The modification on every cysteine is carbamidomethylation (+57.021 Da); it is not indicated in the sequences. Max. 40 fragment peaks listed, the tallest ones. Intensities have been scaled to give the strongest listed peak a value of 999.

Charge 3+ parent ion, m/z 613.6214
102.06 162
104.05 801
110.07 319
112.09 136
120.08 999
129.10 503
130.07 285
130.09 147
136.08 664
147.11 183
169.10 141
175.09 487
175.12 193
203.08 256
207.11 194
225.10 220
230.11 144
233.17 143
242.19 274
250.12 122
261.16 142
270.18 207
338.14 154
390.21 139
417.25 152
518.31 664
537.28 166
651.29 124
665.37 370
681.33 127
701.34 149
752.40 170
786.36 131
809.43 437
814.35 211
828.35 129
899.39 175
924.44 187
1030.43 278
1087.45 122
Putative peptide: MAYREYTDGSFTNRK
Conf.: firm, 99%
Mods: none | Calculated monoisotopic mass: 1837.8417 Da | Precursor error: +0.3 ppm | Intensity explained: 68% | Protein match: Ceruloplasmin (Cp, Q61147) | Stretches of unproven order: M1-A2, Y3-E5, N13-R14
Interpreted peaks:
| m/z | ion |
|---|---|
| 147.11 | y1 |
| 417.25 | y3 |
| 518.31 | y4 |
| 665.37 | y5 |
| 752.40 | y6 |
| 809.43 | y7 |
| 924.44 | y8 |
| 203.08 | b2 |
| 651.29 | b5 |
| 814.35 | b6 |
| 1030.43 | b8 |
| 1087.45 | b9 |
| 129.10 | y1-H2O |
| 130.09 | y1-NH3 |
| 175.09 | a2 |
| 786.36 | a6 |
| 102.06 | immonium E |
| 104.05 | immonium M |
| 112.09 | immonium R-NH3 |
| 120.08 | immonium F |
| 136.08 | immonium Y |

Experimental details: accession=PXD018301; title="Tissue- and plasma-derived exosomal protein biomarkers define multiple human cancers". Species in the dataset: Homo sapiens and Mus musculus. Exosomes from conditioned media were isolated by sequential centrifugation and 100,000 xg ultracentrifugation; proteins were reduced, alkylated, and digested with LysC/trypsin, desalted on C18, and analysed by nano-LC-MS/MS on Q Exactive instruments. Sample conditions: strain: Pan02 (pancreatic cancer cell line); material: exosomes from cell culture supernatant; extract: sequential ultracentrifugation, tryptic digest. Peptides were produced with trypsin as the protease. The experiment used HCD for fragmentation.